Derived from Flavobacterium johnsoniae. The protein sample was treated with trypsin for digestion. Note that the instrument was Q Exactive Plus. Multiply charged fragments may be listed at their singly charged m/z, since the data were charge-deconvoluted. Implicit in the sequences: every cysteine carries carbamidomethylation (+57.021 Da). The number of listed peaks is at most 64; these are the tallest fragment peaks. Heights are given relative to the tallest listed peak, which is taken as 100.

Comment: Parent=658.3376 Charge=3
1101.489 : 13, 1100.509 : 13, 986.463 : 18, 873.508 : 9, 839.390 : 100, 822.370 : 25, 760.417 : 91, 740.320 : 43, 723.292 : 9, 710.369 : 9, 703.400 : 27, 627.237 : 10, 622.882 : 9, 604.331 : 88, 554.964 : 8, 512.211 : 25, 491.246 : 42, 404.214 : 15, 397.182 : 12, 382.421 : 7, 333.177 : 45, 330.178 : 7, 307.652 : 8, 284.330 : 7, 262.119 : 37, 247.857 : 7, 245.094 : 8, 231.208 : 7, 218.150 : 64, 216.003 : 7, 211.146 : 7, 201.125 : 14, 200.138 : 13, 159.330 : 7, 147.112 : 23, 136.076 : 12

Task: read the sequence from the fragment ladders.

From precursor m/z 658.3376 and charge 3+, the neutral mass comes to 1971.991 Da.

y series from the C-terminal end, starting value H2O + H+ (19.018):
y1 147.112: +128.094 = K
y2 218.150: +71.038 = A
y3 333.177: +115.027 = perhaps D
y4 404.214: +71.037 = A
y5 491.246: +87.032 = S
y6 604.331: +113.085 = L/I
y7 703.400: +99.069 = V
y8 760.417: +57.017 = G
y9 873.508: +113.091 = L/I
End of the y ladder to MH+: 1099.49 = a gap of unknown composition

b ladder (N-terminus first), start = proton (1.007):
b? 512.211: +511.204 = a gap of unknown composition
b? 627.237: +115.026 = D
b? 740.320: +113.083 = L/I
b? 839.390: +99.070 = V
b? 986.463: +147.073 = F
b? 1100.509: +114.046 = N

So far the sequence reads (511.204 Da)DLVFNLGVLSA(115.027 Da)AK, with masses in place of the unread parts. Read L as L or I.

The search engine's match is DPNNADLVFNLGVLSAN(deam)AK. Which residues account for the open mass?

DPNNA weighs 511.203, for the gap of 511.204.
N(deam) weighs 115.027, for the gap of 115.027.
Whole peptide: calculated 1971.990 Da, measured 1971.991.

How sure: 0.99
Ion assignments: y1 (147.11), y2-H2O (200.14), y2-NH3 (201.13), y2 (218.15), int. FN (262.12), y3 (333.18), int. PNNA (397.18), y4 (404.21), y5 (491.25), b5 (512.21), y6 (604.33), b6 (627.24), y7 (703.40), b7-NH3 (723.29), b7 (740.32), y8 (760.42), b8-NH3 (822.37), b8 (839.39), y9 (873.51), b9 (986.46), b10 (1100.51)